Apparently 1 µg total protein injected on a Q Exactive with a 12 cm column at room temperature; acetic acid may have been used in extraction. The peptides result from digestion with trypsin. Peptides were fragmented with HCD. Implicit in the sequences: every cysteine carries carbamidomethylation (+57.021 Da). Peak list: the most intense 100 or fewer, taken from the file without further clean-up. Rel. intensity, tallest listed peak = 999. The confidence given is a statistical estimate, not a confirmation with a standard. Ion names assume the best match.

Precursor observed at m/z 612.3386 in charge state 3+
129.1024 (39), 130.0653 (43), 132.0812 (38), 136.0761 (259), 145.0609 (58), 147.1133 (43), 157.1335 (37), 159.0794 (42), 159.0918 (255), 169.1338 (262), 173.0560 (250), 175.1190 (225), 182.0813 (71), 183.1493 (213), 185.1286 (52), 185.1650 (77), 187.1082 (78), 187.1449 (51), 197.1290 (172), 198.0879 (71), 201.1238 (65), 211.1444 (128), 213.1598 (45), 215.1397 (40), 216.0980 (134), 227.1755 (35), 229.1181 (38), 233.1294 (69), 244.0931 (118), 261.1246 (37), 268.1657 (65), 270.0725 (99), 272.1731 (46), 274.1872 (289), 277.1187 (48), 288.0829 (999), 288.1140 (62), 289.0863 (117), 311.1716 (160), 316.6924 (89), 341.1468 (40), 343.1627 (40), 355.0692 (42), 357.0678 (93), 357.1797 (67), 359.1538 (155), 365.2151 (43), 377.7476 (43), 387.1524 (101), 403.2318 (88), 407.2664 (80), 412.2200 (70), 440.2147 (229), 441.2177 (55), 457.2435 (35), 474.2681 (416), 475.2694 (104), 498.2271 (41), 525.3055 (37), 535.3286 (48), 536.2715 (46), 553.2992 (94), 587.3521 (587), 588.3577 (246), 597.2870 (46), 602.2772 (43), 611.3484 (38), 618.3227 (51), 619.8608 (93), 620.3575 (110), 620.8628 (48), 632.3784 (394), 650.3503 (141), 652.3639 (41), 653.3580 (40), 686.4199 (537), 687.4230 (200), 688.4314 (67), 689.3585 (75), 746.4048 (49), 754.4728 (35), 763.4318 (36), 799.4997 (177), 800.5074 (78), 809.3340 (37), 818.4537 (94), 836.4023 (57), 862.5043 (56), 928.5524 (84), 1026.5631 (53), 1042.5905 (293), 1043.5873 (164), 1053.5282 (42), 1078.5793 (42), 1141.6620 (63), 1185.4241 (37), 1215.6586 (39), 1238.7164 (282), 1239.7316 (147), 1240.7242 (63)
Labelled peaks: 175.1190 y1 +R, 274.1872 y2 +V, 403.2318 y3 +E, 474.2681 y4 +A, 587.3521 y5 +L, 686.4199 y6 +V, 799.4997 y7 +L, 928.5524 y8 +E, 1042.5905 y9 +N, 1141.6620 y10 +V, 1238.7164 y11 +P, 619.8608 y11(2+), 173.0560 b2 +DG, 288.0829 b3 +D, 387.1524 b4 +V, 597.2870 b6 +PL, 457.2435 y4-17, 270.0725 b3-18, 145.0609 a2, 359.1538 a4, 157.1335 internal LA-28, 169.1338 internal VP-28, 183.1493 internal PL-28, 185.1286 internal LA, 185.1650 internal LV-28, 197.1290 internal VP, 201.1238 internal EV-28, 211.1444 internal PL, 213.1598 internal LV, 216.0980 internal NE-28, 229.1181 internal EV, 244.0931 internal NE, 311.1716 internal PVN, 343.1627 internal VNE, 357.1797 internal NEL, 407.2664 internal VPLP, 440.2147 internal PVNE, 553.2992 internal PVNEL, 650.3503 internal PLPVNE, 652.3639 internal PVNELV, 289.0863 b3 M+1, 441.2177 internal PVNE M+1, 475.2694 y4 M+1, 588.3577 y5 M+1, 620.3575 y11(2+) M+1, 620.8628 y11(2+) M+2, 687.4230 y6 M+1, 688.4314 y6 M+2, 800.5074 y7 M+1, 1043.5873 y9 M+1
Proposed peptides:
1) DGDVPLPVNELVLAEVR (99%)
Mods: none; Elemental formula: C81H135N21O27; Matched intensity: 71%; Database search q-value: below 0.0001; Stretches of unproven order: D1-G2, P5-L6